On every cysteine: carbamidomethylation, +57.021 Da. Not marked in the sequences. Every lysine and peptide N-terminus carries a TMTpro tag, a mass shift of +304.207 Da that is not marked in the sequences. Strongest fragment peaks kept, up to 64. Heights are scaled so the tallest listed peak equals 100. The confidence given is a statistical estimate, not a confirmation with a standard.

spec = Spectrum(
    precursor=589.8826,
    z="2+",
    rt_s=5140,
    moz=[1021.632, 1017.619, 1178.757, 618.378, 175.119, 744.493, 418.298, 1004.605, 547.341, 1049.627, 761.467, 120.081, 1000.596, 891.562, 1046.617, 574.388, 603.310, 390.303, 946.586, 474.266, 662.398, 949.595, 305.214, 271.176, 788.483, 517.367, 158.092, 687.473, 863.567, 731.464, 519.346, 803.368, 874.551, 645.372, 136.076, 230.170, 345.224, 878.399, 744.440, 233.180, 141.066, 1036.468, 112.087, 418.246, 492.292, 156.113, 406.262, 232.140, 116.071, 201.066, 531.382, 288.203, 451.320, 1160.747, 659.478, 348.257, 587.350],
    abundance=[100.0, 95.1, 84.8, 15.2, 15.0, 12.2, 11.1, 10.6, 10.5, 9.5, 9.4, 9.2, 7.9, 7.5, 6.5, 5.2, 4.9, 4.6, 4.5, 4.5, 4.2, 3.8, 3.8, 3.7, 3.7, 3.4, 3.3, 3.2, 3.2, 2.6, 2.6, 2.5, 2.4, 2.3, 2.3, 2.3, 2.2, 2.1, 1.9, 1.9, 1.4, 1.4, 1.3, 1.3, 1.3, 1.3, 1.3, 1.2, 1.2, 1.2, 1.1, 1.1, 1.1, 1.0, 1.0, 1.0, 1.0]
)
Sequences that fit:
1) IVGLGFLR, probability 99%
Molecular formula: C50[13C]7H96N12[15N]2O12 | Precursor error: -0.1 ppm | Explained intensity: 38% | Backbone bonds with an ion: 7 of 7 | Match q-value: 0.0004 | Protein match: G protein-coupled receptor 155 (Predicted), isoform CRA_a (Gpr155, A6HM90) | Location: 204-211 | Neutral mass: 1177.751 Da | Residues whose order the peaks leave open: none
Annotation:
  112.087 imm R-NH3
  120.081 imm F
  158.092 y1-NH3
  175.119 y1
  271.176 y2-NH3
  288.203 y2
  305.214 tag ion
  390.303 a1
  418.246 y3-NH3
  418.298 b1
  492.292 y4
  517.367 b2
  574.388 b3
  645.372 y6-NH3
  659.478 a4
  662.398 y6
  687.473 b4
  744.440 y7-NH3
  744.493 b5
  761.467 y7
  863.567 a6
  891.562 b6
  1178.757 parent

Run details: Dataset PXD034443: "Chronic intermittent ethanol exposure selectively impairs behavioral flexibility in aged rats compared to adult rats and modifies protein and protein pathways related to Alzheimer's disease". Organism(s): Rattus norvegicus. The sample: material: hippocampus; time: aged (70 weeks old at start); tmt mix: ethanol gavage and water gavage rats; fraction: 2. The proteins were cleaved with trypsin. Note that the instrument was Q Exactive HF.